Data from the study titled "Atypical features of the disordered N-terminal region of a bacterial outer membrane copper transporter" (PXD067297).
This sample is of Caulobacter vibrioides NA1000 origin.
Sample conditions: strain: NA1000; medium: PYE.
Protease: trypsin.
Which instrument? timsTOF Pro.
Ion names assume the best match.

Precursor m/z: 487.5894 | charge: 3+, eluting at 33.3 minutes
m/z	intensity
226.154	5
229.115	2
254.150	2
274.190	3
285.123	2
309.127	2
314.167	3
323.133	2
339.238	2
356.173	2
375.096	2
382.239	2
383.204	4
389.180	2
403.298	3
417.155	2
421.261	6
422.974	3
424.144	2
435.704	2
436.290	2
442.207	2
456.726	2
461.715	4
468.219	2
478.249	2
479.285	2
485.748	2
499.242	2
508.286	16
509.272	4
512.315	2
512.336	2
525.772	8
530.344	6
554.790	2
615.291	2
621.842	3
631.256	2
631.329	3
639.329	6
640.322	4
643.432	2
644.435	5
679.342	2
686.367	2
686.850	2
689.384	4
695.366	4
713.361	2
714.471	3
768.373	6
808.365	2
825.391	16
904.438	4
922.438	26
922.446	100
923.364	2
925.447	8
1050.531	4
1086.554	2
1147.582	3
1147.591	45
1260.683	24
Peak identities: 922.446 y(8), 1147.591 y(10), 1260.683 y(11), 508.286 y(4), 825.391 y(7), 525.772 y(9)²⁺, 639.329 y(5), 768.373 y(6), 421.261 y(3), 226.154 internal PK, 1050.531 y(9), 509.272 internal PKPGE, 383.204 y(10)³⁺, 695.366 y(12)²⁺, 904.438 y(8)-H2O, 274.190 y(2), 314.167 b(3), 621.842 y(11)-H2O²⁺, 436.290 internal LPKP, 686.367 y(12)-H2O²⁺, 686.850 y(12)-NH3²⁺, 808.365 y(7)-NH3, 339.238 internal LPK
Best candidate: AELPKPGEMSFVR
Conf.: confident
Elemental formula: C65H105N17O19S
Calculated mass: 1459.7493 Da
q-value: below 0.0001
Protein's organism: Caulobacter vibrioides
Precursor neutral mass: 1459.746 Da
Residues whose order the peaks leave open: V12-R13